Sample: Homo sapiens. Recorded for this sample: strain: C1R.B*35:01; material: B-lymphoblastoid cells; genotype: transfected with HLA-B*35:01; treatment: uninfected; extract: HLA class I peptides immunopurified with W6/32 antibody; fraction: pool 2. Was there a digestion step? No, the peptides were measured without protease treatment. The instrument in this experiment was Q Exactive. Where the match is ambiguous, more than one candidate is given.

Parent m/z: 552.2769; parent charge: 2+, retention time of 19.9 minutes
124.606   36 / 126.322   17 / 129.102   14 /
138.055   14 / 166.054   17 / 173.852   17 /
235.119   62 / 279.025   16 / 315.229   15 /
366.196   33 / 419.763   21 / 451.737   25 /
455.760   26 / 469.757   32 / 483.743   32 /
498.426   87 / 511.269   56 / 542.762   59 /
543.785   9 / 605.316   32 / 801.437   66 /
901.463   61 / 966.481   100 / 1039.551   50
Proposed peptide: HPVRDPVHM(+15.99), 0.99
Modifications: oxidation on M9
Molecular formula: C47H74N16O13S
Theoretical neutral mass: 1102.5342 Da
Protein's organism: Homo sapiens
Residues whose order the peaks leave open: V3-D5, P6-V7
Peak assignments:
166.054	y1
235.119	b2
469.757	b8^2
483.743	y8^2
605.316	b5
801.437	b7
966.481	y8